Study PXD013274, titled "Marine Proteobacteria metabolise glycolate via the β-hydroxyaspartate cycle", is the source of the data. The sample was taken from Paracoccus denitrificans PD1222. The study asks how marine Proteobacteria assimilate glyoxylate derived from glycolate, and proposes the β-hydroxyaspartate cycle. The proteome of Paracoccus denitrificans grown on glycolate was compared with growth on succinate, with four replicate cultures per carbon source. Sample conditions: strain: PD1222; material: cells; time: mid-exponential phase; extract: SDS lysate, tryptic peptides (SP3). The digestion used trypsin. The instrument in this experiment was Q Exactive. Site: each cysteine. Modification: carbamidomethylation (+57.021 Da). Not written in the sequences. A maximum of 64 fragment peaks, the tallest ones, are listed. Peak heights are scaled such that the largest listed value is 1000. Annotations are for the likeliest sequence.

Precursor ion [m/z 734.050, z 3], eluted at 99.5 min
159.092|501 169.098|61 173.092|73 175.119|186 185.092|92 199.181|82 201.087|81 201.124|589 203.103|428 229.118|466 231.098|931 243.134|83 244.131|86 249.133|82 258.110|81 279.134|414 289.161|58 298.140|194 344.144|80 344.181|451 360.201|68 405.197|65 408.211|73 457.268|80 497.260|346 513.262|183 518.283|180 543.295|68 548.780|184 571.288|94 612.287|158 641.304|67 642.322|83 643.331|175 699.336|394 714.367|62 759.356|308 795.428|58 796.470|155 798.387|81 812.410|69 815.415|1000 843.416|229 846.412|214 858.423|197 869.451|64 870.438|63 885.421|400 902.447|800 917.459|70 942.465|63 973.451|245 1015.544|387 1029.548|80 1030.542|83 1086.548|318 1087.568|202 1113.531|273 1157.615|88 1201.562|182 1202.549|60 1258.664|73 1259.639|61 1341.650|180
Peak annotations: 169.098 internal PA, 173.092 internal TA, 185.092 internal SP, 201.087 internal AE, 201.124 internal VT, 203.103 y3²⁺, 229.118 internal EV, 231.098 b2, 243.134 internal EL, 244.131 internal TAA, 258.110 internal ADA, 298.140 internal PAE, 344.181 b3, 405.197 y3, 408.211 y7²⁺, 457.268 b4, 518.283 y4, 643.331 b6, 714.367 b7, 798.387 y7-NH3, 815.415 y7, 843.416 b8, 885.421 y8-NH3, 902.447 y8, 942.465 b9, 1015.544 y9, 1157.615 y11, 1258.664 y12
Shortlist:
#1 TELLADAEVTAALSPAEIEEK, probability 0.90
PTMs: none
Elemental formula: C95H158N22O37
Intensity explained: 55%
Bond coverage: 13 of 20
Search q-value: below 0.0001
Protein: Adenylosuccinate lyase (Pden_4463, A1BAI3)
Residues: 394-414
Protein's organism: Paracoccus denitrificans
Observed mass: 2199.128 Da